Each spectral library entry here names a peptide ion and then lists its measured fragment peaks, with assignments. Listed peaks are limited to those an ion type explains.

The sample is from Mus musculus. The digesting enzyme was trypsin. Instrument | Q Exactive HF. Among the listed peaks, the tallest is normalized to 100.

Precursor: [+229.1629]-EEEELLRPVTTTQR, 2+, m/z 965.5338
(112.087, 19) R-NH3 immonium
(158.093, 14) y1-NH3
(169.134, 11) PV-CO internal
(175.119, 94) y1
(197.129, 9) PV internal
(230.114, 12) TQ internal
(230.170, 90) tag ion
(286.152, 11) y2-NH3
(303.178, 12) y2
(331.218, 26) a1
(359.213, 42) b1
(460.260, 13) a2
(488.256, 35) b2
(589.303, 18) a3
(592.860, 16) y10++
(617.299, 38) b3
(657.382, 14) y11++
(718.347, 18) a4
(721.903, 17) y12++
(746.342, 68) b4
(785.419, 10) y7-NH3
(786.424, 20) y13++
(802.443, 71) y7
(831.430, 12) a5
(859.426, 57) b5
(878.466, 13) b13++
(941.518, 11) y8-NH3
(956.524, 18) prec-H2O++
(957.015, 100) prec-NH3++
(972.511, 31) b6
(1054.605, 9) y9-NH3
(1111.585, 32) b7-NH3
(1128.611, 10) b7
(1167.690, 8) y10-NH3
(1296.732, 11) y11-NH3
Assignment confidence: 99%

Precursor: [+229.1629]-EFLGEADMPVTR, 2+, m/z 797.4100
(102.055, 6) E immonium
(104.053, 5) M immonium
(112.088, 5) R-NH3 immonium
(120.081, 10) F immonium
(158.093, 7) y1-NH3
(175.119, 33) y1
(230.170, 100) tag ion
(259.140, 6) y2-NH3
(331.218, 16) a1
(359.213, 30) b1
(455.261, 7) y4-NH3
(472.289, 10) y4
(478.287, 7) a2
(506.282, 16) b2
(591.371, 4) a3
(603.329, 47) y5
(619.366, 11) b3
(676.388, 6) b4
(777.434, 4) a5
(805.431, 9) b5
(876.466, 4) b6
(975.457, 6) y9
(991.495, 32) b7
(1122.537, 5) b8
(1235.605, 5) y11
Assignment confidence: 99%

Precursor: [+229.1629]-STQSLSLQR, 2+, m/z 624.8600
(101.072, 11) Q immonium
(112.087, 8) R-NH3 immonium
(158.093, 18) y1-NH3
(175.119, 62) y1
(230.171, 100) tag ion
(286.151, 9) y2-NH3
(289.207, 7) a1
(303.178, 4) y2
(317.203, 11) b1
(416.264, 4) y3
(418.250, 7) b2
(503.295, 4) y4
(518.315, 4) a3
(546.310, 18) b3
(605.346, 9) a4
(615.330, 8) b4-H2O
(615.854, 4) prec-H2O++
(633.340, 28) b4
(703.411, 7) y6
(718.433, 6) a5
(746.426, 16) b5
(805.461, 5) a6
(815.448, 14) b6-H2O
(831.472, 4) y7
(833.459, 22) b6
(932.519, 7) y8
Assignment confidence: 99%

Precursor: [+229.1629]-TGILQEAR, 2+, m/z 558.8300
(101.072, 16) Q immonium
(102.056, 15) E immonium
(112.087, 14) R-NH3 immonium
(158.093, 34) y1-NH3
(175.119, 83) y1
(229.130, 19) y2-NH3
(230.171, 80) tag ion
(240.098, 4) QE-H2O internal
(242.150, 10) LQ internal
(246.156, 99) y2
(258.109, 8) QE internal
(303.224, 14) a1
(331.218, 17) b1
(371.192, 4) LQE internal
(375.200, 3) y3
(388.240, 43) b2
(473.329, 47) a3
(501.324, 100) b3
(503.257, 3) y4
(586.413, 8) a4
(614.409, 60) b4
(616.343, 12) y5
(714.474, 8) a5
(742.467, 38) b5
(786.449, 16) y7
(843.513, 9) a6
(871.512, 15) b6
Assignment confidence: 90%

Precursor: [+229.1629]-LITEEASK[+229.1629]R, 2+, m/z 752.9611
(112.087, 5) R-NH3 immonium
(158.093, 4) y1-NH3
(175.119, 27) y1
(230.170, 100) tag ion
(315.260, 30) a1
(343.255, 50) b1
(428.344, 6) a2
(456.338, 18) b2
(532.378, 3) y2
(557.385, 7) b3
(602.384, 4) y3-NH3
(658.434, 4) a4
(665.898, 3) b8++
(673.423, 5) y4-NH3
(686.429, 10) b4
(690.445, 15) y4
(743.951, 5) prec-H2O++
(744.448, 20) prec-NH3++
(787.479, 3) a5
(802.467, 4) y5-NH3
(815.473, 11) b5
(819.491, 12) y5
(886.507, 7) b6
(931.509, 3) y6-NH3
(948.532, 4) y6
(973.541, 4) b7
(1032.558, 6) y7-NH3
(1049.580, 20) y7
(1145.635, 6) y8-NH3
(1162.664, 22) y8
Assignment confidence: 99%